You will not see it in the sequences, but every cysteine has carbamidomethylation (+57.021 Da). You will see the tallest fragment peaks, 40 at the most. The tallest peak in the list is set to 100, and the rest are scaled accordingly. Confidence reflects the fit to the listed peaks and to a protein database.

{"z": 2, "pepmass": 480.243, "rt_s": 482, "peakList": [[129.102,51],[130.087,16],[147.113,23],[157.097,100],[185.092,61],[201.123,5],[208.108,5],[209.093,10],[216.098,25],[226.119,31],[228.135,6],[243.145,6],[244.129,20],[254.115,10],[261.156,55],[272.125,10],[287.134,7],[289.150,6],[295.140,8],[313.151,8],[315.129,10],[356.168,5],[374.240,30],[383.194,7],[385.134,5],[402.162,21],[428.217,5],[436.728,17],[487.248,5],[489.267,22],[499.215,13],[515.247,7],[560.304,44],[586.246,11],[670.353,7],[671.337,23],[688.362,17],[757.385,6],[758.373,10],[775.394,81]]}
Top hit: SPSQADINK
Assignment confidence: 0.99
Share of listed intensity explained: 89%; Bond coverage: 8 of 8; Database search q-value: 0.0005; Protein match: Apolipoprotein B-100 (APOB, P04114); Position in protein: 568-576; Observed mass: 958.471 Da
Fragment ions: y1-H2O+ 129.102, y1-NH3+ 130.087, y1+ 147.113, a2+ 157.097, b2+ 185.092, internal SQ 216.098, internal IN 228.135, y2-H2O+ 243.145, a3+ 244.129, b3-H2O+ 254.115, y2+ 261.156, b3+ 272.125, internal SQA 287.134, internal PSQ-H2O 295.140, internal PSQ 313.151, internal QAD 315.129, y3+ 374.240, internal SQAD 402.162, y8-NH3++ 428.217, y8++ 436.728, y4+ 489.267, internal PSQAD 499.215, y5+ 560.304, b6+ 586.246, y6-H2O+ 670.353, y6-NH3+ 671.337, y6+ 688.362, y7-H2O+ 757.385, y7-NH3+ 758.373, y7+ 775.394

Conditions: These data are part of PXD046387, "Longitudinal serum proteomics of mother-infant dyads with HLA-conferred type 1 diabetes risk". Organism of origin: Homo sapiens. The sample: material: serum; clinical group: HLA-conferred type 1 diabetes risk. Peptides were generated by digestion with trypsin. Fragmentation: HCD; instrument: Q Exactive HF.